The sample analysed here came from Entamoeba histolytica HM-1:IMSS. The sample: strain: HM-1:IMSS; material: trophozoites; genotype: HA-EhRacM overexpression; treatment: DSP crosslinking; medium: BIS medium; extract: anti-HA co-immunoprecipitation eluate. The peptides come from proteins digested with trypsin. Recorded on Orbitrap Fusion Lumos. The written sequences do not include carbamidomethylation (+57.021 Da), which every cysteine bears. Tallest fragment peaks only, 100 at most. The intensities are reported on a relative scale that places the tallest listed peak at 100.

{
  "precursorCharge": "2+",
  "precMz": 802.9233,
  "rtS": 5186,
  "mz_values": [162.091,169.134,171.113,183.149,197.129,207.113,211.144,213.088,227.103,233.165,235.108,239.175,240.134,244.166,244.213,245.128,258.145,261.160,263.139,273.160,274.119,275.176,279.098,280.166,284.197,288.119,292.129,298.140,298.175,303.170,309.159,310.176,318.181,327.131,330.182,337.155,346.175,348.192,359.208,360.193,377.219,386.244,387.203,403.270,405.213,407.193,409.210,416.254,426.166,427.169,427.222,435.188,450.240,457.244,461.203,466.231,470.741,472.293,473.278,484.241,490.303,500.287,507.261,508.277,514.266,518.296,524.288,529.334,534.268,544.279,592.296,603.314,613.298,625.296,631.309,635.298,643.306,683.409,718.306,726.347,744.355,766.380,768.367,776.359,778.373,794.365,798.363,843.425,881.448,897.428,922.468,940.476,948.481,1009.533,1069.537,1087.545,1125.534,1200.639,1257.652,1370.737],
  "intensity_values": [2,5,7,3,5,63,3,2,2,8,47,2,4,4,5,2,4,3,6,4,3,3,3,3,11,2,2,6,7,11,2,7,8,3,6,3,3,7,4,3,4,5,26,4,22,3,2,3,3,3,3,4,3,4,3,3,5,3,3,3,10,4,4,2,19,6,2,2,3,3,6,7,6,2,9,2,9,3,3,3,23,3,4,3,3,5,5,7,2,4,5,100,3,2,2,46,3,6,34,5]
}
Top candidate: SFIGLFPVTEGFYK
Est. probability: 0.99
Formula: C80H113N15O20
Matched intensity: 73%
Taxon: Entamoeba histolytica
Labelled peaks: 310.176 (y2), 457.244 (y3), 514.266 (y4), 643.306 (y5), 744.355 (y6), 843.425 (y7), 940.476 (y8), 470.741 (y8++), 1087.545 (y9), 544.279 (y9++), 1200.639 (y10), 1257.652 (y11), 1370.737 (y12), 235.108 (b2), 348.192 (b3), 405.213 (b4), 518.296 (b5), 625.296 (y5-H2O), 726.347 (y6-H2O), 922.468 (y8-H2O), 1069.537 (y9-H2O), 330.182 (b3-H2O), 387.203 (b4-H2O), 500.287 (b5-H2O), 207.113 (a2), 377.219 (a4), 490.303 (a5), 169.134 (int PV-CO), 171.113 (int IG), 197.129 (int PV), 233.165 (int FI-CO), 245.128 (int FP), 261.160 (int FI), 280.166 (int PVT-H2O), 284.197 (int IGL), 288.119 (int TEG), 298.175 (int PVT), 318.181 (int FIG), 427.222 (int PVTE), 435.188 (int TEGF), 484.241 (int PVTEG), 631.309 (int PVTEGF)